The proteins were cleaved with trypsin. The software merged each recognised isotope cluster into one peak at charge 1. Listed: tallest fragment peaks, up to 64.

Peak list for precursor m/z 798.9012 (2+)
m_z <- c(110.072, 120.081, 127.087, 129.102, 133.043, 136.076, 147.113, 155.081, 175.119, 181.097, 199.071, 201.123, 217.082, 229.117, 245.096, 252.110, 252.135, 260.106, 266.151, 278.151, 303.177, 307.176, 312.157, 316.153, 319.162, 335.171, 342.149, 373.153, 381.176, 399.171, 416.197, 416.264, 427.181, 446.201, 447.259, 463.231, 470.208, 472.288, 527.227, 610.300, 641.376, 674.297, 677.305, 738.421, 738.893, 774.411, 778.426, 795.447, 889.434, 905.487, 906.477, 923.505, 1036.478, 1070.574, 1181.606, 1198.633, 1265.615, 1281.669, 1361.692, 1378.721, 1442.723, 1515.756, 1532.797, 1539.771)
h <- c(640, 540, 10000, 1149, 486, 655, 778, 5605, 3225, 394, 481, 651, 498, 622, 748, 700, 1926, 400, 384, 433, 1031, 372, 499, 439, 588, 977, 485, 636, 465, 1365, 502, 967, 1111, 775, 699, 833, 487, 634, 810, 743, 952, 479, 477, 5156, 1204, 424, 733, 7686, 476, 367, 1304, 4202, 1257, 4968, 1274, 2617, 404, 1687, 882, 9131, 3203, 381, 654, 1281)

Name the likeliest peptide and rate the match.
GPPM[+15.9949]QFQGPPQLQR, probability 99%

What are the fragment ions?
175.119 -> y1, 303.177 -> y2, 416.264 -> y3, 641.376 -> y5, 738.421 -> y6, 795.447 -> y7, 923.505 -> y8, 1070.574 -> y9, 1198.633 -> y10, 1442.723 -> y12, 1539.771 -> y13, 155.081 -> b2, 252.135 -> b3, 399.171 -> b4, 527.227 -> b5, 674.297 -> b6, 778.426 -> y7-NH3, 906.477 -> y8-NH3, 1181.606 -> y10-NH3, 1281.669 -> y11-CH4SO, 1378.721 -> y12-CH4SO, 335.171 -> b4-CH4SO, 463.231 -> b5-CH4SO, 610.300 -> b6-CH4SO, 127.087 -> a2, 245.096 -> int. PM[+15.9949], 342.149 -> int. PPM[+15.9949], 373.153 -> int. PM[+15.9949]Q, 470.208 -> int. PPM[+15.9949]Q, 120.081 -> Imm-F